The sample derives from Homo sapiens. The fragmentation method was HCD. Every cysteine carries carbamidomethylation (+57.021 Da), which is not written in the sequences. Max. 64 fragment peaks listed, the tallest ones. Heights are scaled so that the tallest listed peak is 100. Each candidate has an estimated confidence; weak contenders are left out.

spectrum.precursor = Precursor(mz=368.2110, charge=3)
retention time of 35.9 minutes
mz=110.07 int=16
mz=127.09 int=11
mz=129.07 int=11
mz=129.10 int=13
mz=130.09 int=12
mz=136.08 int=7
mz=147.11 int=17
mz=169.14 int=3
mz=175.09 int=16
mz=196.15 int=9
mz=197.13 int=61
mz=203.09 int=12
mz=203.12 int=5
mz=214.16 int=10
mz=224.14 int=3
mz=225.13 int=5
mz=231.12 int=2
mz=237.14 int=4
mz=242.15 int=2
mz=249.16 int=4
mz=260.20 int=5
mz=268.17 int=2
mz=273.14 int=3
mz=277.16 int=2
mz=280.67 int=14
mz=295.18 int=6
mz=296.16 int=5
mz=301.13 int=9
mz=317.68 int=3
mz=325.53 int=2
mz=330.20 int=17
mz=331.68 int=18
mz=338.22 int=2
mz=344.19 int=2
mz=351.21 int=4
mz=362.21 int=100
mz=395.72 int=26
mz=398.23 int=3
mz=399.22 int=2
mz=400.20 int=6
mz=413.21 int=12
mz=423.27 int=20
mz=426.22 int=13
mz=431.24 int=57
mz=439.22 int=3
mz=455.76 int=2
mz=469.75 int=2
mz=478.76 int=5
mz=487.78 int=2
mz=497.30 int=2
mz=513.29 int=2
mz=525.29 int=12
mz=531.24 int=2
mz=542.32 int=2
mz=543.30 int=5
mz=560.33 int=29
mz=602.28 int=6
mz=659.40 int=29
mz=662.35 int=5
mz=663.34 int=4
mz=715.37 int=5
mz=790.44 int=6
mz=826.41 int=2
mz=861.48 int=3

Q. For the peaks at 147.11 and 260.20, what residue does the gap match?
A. The step is 113.09; leucine or isoleucine (L/I) has residue mass 113.08 and matches it.

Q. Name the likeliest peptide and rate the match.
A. QIAMVHYIK, high

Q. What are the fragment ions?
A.
| m/z | ion |
|---|---|
| 110.07 | H immonium |
| 129.10 | y1-H2O |
| 130.09 | y1-NH3 |
| 136.08 | Y immonium |
| 147.11 | y1 |
| 175.09 | AM-CO internal |
| 203.09 | AM internal |
| 203.12 | MV-CO internal |
| 214.16 | a2 |
| 224.14 | b2-H2O |
| 225.13 | b2-NH3 |
| 231.12 | MV internal |
| 237.14 | VH internal |
| 242.15 | b2 |
| 249.16 | YI-CO internal |
| 260.20 | y2 |
| 273.14 | HY-CO internal |
| 277.16 | YI internal |
| 280.67 | y4 2+ |
| 295.18 | b3-H2O |
| 296.16 | b3-NH3 |
| 301.13 | HY internal |
| 325.53 | y8 3+ |
| 330.20 | y5 2+ |
| 331.68 | b6-H2O 2+ |
| 362.21 | p-H2O 3+ |
| 395.72 | y6 2+ |
| 400.20 | VHY internal |
| 413.21 | b7-H2O 2+ |
| 423.27 | y3 |
| 426.22 | b4-H2O |
| 431.24 | y7 2+ |
| 439.22 | AMVH internal |
| 469.75 | b8-H2O 2+ |
| 478.76 | b8 2+ |
| 487.78 | y8 2+ |
| 513.29 | VHYI internal |
| 525.29 | b5-H2O |
| 531.24 | MVHY internal |
| 542.32 | y4-H2O |
| 543.30 | b5 |
| 560.33 | y4 |
| 659.40 | y5 |
| 662.35 | b6-H2O |
| 790.44 | y6 |
| 826.41 | b7-NH3 |
| 861.48 | y7 |